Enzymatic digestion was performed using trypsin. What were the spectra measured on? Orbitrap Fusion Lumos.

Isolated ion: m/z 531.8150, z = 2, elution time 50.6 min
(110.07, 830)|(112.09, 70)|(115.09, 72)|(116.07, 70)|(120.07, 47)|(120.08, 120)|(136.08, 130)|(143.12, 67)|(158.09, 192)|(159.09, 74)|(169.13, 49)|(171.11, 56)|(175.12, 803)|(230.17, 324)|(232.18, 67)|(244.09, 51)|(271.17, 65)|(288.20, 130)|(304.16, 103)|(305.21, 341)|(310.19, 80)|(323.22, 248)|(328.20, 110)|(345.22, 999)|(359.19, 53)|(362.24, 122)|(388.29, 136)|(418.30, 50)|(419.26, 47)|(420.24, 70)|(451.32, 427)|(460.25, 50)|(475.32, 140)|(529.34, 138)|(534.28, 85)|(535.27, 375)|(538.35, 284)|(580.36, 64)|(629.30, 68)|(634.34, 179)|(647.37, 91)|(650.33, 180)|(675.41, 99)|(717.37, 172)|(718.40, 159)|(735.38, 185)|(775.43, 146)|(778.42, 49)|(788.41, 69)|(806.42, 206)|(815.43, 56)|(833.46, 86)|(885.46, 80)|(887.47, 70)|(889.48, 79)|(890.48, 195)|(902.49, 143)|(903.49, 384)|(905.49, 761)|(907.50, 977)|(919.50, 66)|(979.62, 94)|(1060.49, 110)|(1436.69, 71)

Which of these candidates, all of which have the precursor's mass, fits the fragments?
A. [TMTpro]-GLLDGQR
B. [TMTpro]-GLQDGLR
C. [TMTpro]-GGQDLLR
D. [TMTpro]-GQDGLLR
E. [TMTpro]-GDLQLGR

Option: B; peptide: [TMTpro]-GLQDGLR. For the b and y ions, the match counts are 3 for A, 8 for B, 5 for C, 4 for D and 4 for E.

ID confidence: 0.99
Matched peaks: 112.09 -> R-NH3 immonium | 158.09 -> y1-NH3 | 175.12 -> y1 | 271.17 -> y2-NH3 | 288.20 -> y2 | 305.21 -> cleaved tag | 328.20 -> y3-NH3 | 345.22 -> y3 | 362.24 -> b1 | 460.25 -> y4 | 475.32 -> b2 | 718.40 -> b4 | 775.43 -> b5